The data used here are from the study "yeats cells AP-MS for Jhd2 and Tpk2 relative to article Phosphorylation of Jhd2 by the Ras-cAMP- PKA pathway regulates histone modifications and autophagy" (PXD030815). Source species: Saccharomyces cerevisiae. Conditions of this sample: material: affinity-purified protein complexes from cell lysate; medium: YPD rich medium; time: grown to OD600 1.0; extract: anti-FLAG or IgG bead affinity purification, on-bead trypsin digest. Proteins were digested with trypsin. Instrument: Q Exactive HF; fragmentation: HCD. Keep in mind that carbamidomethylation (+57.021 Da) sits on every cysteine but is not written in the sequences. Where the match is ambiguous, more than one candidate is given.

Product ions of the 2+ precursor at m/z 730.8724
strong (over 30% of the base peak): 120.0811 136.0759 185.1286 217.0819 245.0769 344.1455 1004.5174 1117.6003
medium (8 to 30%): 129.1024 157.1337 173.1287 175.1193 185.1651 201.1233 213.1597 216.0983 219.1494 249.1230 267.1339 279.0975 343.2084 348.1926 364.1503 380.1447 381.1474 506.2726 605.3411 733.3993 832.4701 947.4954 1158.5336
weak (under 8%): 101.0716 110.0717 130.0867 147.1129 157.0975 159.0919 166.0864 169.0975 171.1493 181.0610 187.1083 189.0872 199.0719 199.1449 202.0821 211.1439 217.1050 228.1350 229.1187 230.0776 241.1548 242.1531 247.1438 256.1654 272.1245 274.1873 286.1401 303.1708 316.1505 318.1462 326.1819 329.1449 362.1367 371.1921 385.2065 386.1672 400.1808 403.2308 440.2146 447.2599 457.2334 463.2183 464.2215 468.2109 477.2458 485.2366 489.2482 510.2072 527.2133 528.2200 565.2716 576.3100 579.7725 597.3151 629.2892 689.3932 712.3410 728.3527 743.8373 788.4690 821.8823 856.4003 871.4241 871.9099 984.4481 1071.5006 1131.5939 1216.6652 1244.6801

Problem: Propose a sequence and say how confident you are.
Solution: DEVLGDVQVYPAR
Match confidence: 99%

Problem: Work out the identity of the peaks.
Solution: b2 at 245.0769, y9 at 1004.5174, imm Y at 136.0759, y10 at 1117.6003, b3 at 344.1455, a2 at 217.0819, y3 at 343.2084, y4 at 506.2726, y7 at 832.4701, int. EV-CO at 201.1233, y6 at 733.3993, y1 at 175.1193, y5 at 605.3411, int. VL-CO at 185.1651, y8 at 947.4954, int. VL at 213.1597, y3-NH3 at 326.1819, int. LGD at 286.1401, b7 at 728.3527, b8 at 856.4003, int. VLGD at 385.2065, y11 at 1216.6652, b4 at 457.2334, a3 at 316.1505, int. VQ at 228.1350, int. GDV at 272.1245, y4-NH3 at 489.2482, int. PA at 169.0975, int. EV at 229.1187, imm Q at 101.0716, int. GDVQ at 400.1808

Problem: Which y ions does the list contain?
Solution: y1, y3, y4, y5, y6, y7, y8, y9, y10 and y11.